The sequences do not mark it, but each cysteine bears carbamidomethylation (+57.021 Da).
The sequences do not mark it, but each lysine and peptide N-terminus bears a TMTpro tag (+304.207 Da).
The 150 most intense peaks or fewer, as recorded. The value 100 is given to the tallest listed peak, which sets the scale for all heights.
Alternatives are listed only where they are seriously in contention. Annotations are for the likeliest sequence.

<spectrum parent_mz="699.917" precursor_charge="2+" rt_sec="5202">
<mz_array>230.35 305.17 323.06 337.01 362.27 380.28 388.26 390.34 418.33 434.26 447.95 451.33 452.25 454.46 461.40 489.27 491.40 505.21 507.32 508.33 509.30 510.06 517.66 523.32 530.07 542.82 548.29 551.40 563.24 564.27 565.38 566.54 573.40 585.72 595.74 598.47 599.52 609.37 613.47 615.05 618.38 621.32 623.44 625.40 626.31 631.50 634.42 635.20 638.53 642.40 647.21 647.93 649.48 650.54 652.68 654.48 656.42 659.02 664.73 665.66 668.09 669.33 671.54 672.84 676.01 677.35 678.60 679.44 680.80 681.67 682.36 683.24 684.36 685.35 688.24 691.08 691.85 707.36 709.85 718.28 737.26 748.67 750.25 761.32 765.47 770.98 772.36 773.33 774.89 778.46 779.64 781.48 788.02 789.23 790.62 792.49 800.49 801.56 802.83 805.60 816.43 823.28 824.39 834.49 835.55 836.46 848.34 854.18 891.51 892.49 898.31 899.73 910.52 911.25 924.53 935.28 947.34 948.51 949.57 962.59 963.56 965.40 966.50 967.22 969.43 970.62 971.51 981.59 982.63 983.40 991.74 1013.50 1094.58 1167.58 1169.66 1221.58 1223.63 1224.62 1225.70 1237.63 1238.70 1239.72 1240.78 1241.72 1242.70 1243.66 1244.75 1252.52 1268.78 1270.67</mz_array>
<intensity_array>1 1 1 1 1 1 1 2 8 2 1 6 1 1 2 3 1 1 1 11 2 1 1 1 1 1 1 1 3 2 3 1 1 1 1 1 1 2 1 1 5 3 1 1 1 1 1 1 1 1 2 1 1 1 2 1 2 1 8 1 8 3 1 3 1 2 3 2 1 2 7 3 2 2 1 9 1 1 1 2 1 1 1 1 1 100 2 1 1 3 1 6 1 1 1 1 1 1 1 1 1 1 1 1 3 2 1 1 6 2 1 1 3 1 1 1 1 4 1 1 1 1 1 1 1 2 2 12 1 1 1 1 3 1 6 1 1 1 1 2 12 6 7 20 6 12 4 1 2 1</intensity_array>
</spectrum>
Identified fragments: y1+ +K (451.33) | y2+ +G (508.33) | y3+ +I (621.32) | y4+ +C (781.48) | y5+ +E (910.52) | y6+ +A (981.59) | b1+ +L (418.33) | b2+ +A (489.27) | b3+ +E (618.38) | b4+ +C (778.46) | b5+ +I (891.51) | b6+ +G (948.51) | a1+ (390.34) | precursor-H2O++ (691.08) | y1+ 13C (452.25) | y2+ 13C (509.30) | b4+ 13C (779.64) | b6+ 13C (949.57) | y6+ 13C (982.63)
Suggested sequence: LAECIGK (99%)
Formula: C49[13C]14H109N11[15N]4O17S; Explained intensity: 20%; Bonds covered: 6 of 6; Protein match: E3 ubiquitin-protein ligase MYCBP2 (MYCBP2, O75592); Taxon: Homo sapiens; Measured neutral mass: 1397.819 Da

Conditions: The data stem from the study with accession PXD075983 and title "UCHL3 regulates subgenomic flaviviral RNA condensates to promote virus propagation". The sample was taken from Homo sapiens. The sample: strain: HEK293; material: streptavidin pulldown of cell lysate; extract: biotinylated proteins (BASU proximity labelling, streptavidin enrichment); mixed conditions: ZIKV sfRNA-BoxB or control RNA motif, Zika virus or mock infection. The peptides result from digestion with trypsin. The instrument in this experiment was Q Exactive HF; ions were fragmented by CID. Fragments were measured at unit resolution, so match them within 0.5 m/z.